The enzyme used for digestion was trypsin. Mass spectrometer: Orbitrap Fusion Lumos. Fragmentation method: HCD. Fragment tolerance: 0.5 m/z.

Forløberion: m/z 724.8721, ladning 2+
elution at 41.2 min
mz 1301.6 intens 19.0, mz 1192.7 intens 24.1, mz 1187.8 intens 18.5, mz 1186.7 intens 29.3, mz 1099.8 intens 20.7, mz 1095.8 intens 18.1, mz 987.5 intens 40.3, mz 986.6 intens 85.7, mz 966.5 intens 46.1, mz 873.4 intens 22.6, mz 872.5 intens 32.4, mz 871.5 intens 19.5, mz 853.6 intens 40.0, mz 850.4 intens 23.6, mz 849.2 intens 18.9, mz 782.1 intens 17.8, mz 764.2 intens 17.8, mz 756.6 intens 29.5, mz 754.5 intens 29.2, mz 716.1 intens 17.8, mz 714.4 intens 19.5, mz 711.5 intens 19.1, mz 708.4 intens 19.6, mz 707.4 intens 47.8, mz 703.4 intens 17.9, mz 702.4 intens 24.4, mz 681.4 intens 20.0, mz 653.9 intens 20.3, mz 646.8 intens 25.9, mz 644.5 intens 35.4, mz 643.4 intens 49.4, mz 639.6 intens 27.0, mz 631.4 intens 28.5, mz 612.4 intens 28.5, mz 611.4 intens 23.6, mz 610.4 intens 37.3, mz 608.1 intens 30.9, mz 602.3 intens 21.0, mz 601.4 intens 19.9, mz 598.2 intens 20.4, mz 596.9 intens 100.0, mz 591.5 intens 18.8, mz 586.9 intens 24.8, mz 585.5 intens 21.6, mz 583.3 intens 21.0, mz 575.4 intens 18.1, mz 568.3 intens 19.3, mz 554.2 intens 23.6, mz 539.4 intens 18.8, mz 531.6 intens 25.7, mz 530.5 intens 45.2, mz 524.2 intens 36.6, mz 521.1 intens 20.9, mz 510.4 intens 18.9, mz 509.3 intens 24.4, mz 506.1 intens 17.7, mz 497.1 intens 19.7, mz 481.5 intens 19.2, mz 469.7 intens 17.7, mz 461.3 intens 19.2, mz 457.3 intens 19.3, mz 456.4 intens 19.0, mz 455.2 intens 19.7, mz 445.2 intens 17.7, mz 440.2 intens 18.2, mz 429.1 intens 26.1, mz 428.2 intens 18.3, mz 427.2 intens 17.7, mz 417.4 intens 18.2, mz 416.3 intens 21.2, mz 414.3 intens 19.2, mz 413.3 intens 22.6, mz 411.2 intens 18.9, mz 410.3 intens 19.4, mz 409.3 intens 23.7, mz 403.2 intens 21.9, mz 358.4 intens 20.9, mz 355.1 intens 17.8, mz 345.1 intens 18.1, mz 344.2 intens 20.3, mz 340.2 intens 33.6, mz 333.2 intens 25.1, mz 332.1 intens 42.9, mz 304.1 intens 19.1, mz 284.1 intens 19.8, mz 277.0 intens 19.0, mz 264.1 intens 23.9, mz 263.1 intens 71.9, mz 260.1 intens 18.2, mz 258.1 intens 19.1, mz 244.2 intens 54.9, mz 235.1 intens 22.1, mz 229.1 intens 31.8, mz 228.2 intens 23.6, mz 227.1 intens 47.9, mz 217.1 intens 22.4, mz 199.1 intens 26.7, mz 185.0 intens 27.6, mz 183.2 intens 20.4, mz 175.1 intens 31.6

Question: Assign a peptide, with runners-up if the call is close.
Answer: FDSIDDLINQIR (almost certain)

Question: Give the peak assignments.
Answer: 175.1 y1, 235.1 a2, 263.1 b2, 332.1 b3-H2O, 416.3 y3, 445.2 b4-H2O, 530.5 y4, 643.4 y5, 716.1 p-H2O²⁺, 756.6 y6, 871.5 y7, 986.6 y8, 987.5 y8+i, 1099.8 y9, 1186.7 y10, 1187.8 y10+i, 1301.6 y11

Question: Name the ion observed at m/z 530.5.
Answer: The annotation at m/z 530.5 is y4, which stands for the last 4 residues (NQIR), charge 1+.

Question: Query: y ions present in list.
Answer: y1, y3, y4, y5, y6, y7, y8, y9, y10 and y11.